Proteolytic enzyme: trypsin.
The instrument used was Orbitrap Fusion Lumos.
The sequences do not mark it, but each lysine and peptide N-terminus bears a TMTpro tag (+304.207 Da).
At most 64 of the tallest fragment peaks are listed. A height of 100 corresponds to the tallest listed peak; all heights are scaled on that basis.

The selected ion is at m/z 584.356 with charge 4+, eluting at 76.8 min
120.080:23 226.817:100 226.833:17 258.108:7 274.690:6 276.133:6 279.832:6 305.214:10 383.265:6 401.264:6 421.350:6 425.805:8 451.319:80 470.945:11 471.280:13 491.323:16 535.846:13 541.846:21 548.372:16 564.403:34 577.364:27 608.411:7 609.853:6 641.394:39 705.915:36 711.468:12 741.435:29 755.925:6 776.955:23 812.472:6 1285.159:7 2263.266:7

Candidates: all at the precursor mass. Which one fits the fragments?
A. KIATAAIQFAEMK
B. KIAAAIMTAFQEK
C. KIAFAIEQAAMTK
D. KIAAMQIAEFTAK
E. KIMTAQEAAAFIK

Answer: E

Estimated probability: 99%
Peak assignments: 120.080 [imm(F)] | 258.108 [internal QE] | 305.214 [whole tag] | 425.805 [b2²⁺] | 451.319 [y1] | 491.323 [b3²⁺] | 541.846 [b4²⁺] | 564.403 [y2] | 577.364 [b5²⁺] | 641.394 [b6²⁺] | 705.915 [b7²⁺] | 711.468 [y3] | 741.435 [b8²⁺] | 776.955 [b9²⁺] | 812.472 [b10²⁺]